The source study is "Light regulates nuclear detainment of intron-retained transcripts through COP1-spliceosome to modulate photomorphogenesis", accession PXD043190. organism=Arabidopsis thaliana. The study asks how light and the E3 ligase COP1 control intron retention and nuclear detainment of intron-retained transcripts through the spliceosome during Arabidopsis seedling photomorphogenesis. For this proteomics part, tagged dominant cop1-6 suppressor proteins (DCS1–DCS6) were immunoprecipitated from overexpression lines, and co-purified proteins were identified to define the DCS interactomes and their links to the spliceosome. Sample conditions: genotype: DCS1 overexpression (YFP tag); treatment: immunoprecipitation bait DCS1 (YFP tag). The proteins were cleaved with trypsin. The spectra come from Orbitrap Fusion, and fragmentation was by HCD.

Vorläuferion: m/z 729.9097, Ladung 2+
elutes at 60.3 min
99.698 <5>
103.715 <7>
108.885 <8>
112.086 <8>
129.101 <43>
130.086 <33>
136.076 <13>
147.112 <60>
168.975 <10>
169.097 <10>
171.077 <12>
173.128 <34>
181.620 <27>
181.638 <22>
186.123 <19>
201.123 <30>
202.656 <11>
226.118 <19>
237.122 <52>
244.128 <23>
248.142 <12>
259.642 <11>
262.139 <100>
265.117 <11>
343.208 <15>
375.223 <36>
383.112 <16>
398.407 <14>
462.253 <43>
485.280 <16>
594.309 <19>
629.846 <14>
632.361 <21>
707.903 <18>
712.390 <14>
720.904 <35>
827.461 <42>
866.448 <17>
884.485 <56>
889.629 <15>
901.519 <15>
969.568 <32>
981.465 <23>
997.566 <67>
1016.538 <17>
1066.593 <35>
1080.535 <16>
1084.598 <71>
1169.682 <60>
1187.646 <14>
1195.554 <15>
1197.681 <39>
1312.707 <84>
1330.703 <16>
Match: TVIREEVGLSLDK
Confidence: almost certain, 99%
Modifications: none
Calculated mass: 1457.8090 Da
Cleavage: one end was not made by the enzyme
Assignments: 147.112 [y(1)]; 262.139 [y(2)]; 375.223 [y(3)]; 462.253 [y(4)]; 632.361 [y(6)]; 629.846 [y(11)²⁺]; 201.123 [b(2)]; 827.461 [b(7)]; 884.485 [b(8)]; 997.566 [b(9)]; 1084.598 [b(10)]; 1197.681 [b(11)]; 1312.707 [b(12)]; 129.101 [y(1)-H2O]; 130.086 [y(1)-NH3]; 244.128 [y(2)-H2O]; 1066.593 [b(10)-H2O]; 173.128 [a(2)]; 969.568 [a(9)]; 1169.682 [a(11)]; 720.904 [p-H2O²⁺]; 112.086 [imm(R-NH3)]